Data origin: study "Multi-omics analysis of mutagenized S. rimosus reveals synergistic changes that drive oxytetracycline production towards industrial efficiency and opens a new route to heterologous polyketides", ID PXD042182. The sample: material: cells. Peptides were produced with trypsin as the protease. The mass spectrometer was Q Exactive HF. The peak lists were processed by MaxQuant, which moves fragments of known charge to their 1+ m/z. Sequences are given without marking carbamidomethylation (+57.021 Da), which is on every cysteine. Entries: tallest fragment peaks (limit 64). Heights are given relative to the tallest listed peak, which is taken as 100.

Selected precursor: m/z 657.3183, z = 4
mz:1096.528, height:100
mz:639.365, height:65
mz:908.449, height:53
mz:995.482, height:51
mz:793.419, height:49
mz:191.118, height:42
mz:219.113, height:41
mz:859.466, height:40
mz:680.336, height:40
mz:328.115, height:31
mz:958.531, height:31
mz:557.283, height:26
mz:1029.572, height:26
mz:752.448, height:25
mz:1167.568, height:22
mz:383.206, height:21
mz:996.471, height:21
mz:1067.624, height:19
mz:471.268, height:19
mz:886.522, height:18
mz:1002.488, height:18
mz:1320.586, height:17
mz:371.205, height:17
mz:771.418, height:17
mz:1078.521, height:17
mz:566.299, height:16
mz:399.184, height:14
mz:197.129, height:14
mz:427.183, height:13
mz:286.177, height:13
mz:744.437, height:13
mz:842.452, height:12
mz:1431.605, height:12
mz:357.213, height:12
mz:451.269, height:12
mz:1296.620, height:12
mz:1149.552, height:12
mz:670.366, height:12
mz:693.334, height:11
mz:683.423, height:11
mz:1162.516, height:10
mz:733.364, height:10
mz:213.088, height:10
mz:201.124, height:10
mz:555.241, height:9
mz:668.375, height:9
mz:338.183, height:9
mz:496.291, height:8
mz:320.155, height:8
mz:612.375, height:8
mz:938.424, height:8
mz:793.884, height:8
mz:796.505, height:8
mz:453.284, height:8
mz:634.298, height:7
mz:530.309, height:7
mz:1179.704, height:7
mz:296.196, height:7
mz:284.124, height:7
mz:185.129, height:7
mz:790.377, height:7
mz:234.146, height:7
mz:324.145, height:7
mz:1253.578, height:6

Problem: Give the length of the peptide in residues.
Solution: Peptide length = 23 residues.

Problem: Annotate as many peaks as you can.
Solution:
234.146	y2 +SK
371.205	y3 +H
557.283	y4 +W
670.366	y5 +I
771.418	y6 +T
842.452	y7 +A
1002.488	y8 +C
1162.516	y9 +C
1320.586	y11 +GT
453.284	b5
639.365	b6 +W
752.448	b7 +I
1431.605	y12-17
286.177	ATI internal
328.115	PDD internal
383.206	PVW internal
427.183	PDDV internal
496.291	PVWI internal
555.241	PDDVQ internal

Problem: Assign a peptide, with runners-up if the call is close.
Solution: AGKPVWIPDDVQGTCCATIWHSK
Probability: 0.99
Other candidates: none

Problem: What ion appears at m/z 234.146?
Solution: m/z 234.146 = y2; the last 2 residues (SK), charge 1+.

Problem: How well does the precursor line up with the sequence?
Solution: Theoretical m/z = 657.3190, thus error = -1.0 ppm.

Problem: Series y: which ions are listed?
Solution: y2, y3, y4, y5, y6, y7, y8, y9 and y11.

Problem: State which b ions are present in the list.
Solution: b5, b6 and b7.